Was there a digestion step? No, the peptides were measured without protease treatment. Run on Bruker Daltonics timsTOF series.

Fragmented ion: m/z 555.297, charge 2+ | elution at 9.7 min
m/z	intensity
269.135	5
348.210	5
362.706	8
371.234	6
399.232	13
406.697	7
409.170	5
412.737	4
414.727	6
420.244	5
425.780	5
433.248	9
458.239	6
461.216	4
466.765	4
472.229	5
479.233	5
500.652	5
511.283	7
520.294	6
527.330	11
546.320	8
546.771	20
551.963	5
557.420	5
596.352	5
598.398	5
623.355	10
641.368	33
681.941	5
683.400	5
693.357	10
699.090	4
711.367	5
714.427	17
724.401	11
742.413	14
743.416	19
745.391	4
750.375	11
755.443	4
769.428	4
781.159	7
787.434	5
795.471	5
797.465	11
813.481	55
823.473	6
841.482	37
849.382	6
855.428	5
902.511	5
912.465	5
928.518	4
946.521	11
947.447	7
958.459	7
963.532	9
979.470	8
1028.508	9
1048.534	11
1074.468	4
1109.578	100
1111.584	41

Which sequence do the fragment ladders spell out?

The precursor at m/z 555.297 with charge 2+ has a neutral mass of 1108.579 Da.

Take a proton (1.007) as the start and read the b series from the N-terminus:
b? 399.232: +398.225 = an unassigned stretch
b? 527.330: +128.098 = K
b? 641.368: +114.038 = N
b? 742.413: +101.045 = T
b? 841.482: +99.069 = V
b? 928.518: +87.036 = S
Whole peptide (MH+, less water) minus the last b ion: 163.06 = Y

Putting the steps together: (398.225 Da)KNTVSY. This is not a full sequence.

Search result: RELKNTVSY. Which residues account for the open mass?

Gap 398.225 -> REL (398.228)
Calculated mass 1108.588 Da; observed 1108.579 Da.

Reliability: 99%
Annotated peaks:
- b6-H2O++, 362.71
- a3, 371.23
- b3, 399.23
- y7++, 412.74
- b4, 527.33
- parent-NH3++, 546.77
- b5-H2O, 623.36
- b5, 641.37
- y6-H2O, 693.36
- y6, 711.37
- a6, 714.43
- b6-H2O, 724.40
- b6, 742.41
- a7, 813.48
- b7-H2O, 823.47
- b7, 841.48
- b8, 928.52
- parent, 1109.58